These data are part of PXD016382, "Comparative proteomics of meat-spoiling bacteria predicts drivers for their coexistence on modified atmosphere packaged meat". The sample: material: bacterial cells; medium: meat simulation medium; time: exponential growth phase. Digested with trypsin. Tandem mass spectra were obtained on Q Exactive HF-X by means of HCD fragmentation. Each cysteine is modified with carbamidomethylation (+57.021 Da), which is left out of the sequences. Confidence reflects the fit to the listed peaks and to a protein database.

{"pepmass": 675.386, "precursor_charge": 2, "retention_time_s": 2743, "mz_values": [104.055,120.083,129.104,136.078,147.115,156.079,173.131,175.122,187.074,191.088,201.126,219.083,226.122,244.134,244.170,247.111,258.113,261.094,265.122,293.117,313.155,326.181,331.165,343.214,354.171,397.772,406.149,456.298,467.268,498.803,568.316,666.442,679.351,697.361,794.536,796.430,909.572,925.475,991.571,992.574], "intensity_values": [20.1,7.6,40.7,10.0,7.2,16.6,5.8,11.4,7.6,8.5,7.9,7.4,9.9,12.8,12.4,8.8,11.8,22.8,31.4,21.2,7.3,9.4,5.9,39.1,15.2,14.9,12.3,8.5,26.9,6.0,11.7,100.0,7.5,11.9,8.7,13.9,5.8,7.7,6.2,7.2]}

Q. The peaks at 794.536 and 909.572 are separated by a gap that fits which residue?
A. The step is 115.036; aspartate (D) has residue mass 115.027 and matches it.

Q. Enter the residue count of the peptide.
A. 12 residues.

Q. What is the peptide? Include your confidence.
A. (pyro)-QELSDKPLLPAR
Chance of being right: 99%

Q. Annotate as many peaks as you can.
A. 175.122 y1 | 313.155 int. SDK-H2O | 331.165 int. SDK | 343.214 y3 | 354.171 b3 | 397.772 y7^2 | 456.298 y4 | 498.803 y9^2 | 666.442 y6 | 794.536 y7 | 909.572 y8

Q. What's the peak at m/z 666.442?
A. Peak at m/z 666.442, assigned y6: the last 6 residues (PLLPAR), charge 1+.